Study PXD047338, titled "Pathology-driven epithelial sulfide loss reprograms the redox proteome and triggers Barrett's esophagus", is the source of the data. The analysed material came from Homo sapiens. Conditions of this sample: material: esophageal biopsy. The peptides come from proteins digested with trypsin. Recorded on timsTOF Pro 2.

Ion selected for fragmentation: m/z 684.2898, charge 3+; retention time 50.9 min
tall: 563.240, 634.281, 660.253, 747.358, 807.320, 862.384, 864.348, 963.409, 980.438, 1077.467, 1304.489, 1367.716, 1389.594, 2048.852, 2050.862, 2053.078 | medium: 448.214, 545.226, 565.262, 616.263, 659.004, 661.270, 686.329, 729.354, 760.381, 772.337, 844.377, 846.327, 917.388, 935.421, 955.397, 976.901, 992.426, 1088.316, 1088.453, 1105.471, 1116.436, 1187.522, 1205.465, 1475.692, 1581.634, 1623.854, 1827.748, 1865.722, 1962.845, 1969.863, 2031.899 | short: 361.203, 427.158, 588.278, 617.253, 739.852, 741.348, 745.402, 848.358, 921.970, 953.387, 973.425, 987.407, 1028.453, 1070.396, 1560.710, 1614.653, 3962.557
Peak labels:
  448.214 y4
  545.226 b5
  563.240 y5
  616.263 y6-H2O
  617.253 y6-NH3
  634.281 y6
  660.253 b6
  729.354 y7-H2O
  747.358 y7
  807.320 b7
  844.377 y8-H2O
  846.327 b8-H2O
  862.384 y8
  864.348 b8
  935.421 a9
  963.409 b9
  973.425 y9-H2O
  1088.453 y10
  1187.522 y11
  1304.489 b12
Match: GDRSEDFGVN[Ammonia-loss]EDLADSDAR (confidence 70%)